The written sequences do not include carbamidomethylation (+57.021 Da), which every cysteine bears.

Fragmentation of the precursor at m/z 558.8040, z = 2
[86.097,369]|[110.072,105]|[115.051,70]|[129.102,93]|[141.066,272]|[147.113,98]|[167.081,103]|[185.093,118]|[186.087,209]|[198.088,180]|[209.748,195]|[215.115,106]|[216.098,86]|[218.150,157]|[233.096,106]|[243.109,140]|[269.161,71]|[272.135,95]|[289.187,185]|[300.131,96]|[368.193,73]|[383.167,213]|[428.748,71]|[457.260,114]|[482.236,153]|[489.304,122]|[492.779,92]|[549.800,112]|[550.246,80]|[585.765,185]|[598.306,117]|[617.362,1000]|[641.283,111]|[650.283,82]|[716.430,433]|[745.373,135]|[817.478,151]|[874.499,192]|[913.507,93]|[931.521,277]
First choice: GGAGGTVGASIAAK
Estimated probability: 0.99
Other possibilities: nothing close
Monoisotopic mass: 1115.5935 Da | Species: Cupriavidus necator | Residues the ladder does not order: G8-A9, S10-I11
Fragment matches:
[86.097,369] <imm. L/I>|[110.072,105] <unassigned>|[115.051,70] <b2>|[129.102,93] <y1-H2O>|[141.066,272] <unassigned>|[147.113,98] <y1>|[167.081,103] <unassigned>|[185.093,118] <unassigned>|[186.087,209] <b3>|[198.088,180] <internal GGT-H2O>|[209.748,195] <unassigned>|[215.115,106] <a4>|[216.098,86] <internal GGT>|[218.150,157] <y2>|[233.096,106] <unassigned>|[243.109,140] <b4>|[269.161,71] <unassigned>|[272.135,95] <a5>|[289.187,185] <y3>|[300.131,96] <b5>|[368.193,73] <unassigned>|[383.167,213] <b6-H2O>|[428.748,71] <y10-H2O++>|[457.260,114] <y11-H2O++>|[482.236,153] <b7-H2O>|[489.304,122] <y5>|[492.779,92] <y12-H2O++>|[549.800,112] <p-H2O++>|[550.246,80] <unassigned>|[585.765,185] <unassigned>|[598.306,117] <unassigned>|[617.362,1000] <y7>|[641.283,111] <unassigned>|[650.283,82] <unassigned>|[716.430,433] <y8>|[745.373,135] <unassigned>|[817.478,151] <y9>|[874.499,192] <y10>|[913.507,93] <y11-H2O>|[931.521,277] <y11>

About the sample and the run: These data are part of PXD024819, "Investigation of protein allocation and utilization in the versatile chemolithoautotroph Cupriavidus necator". Sample source (organism): Cupriavidus necator H16. The sample: strain: H16 (DSM 428); genome: GCA_000009285.2; material: whole cells; setting: chemostat steady state; medium: minimal medium, ammonium limitation (fructose carbon source); dilution rate: 0.20 per hour. The protease here was trypsin. Run on Q Exactive HF, fragmented with HCD.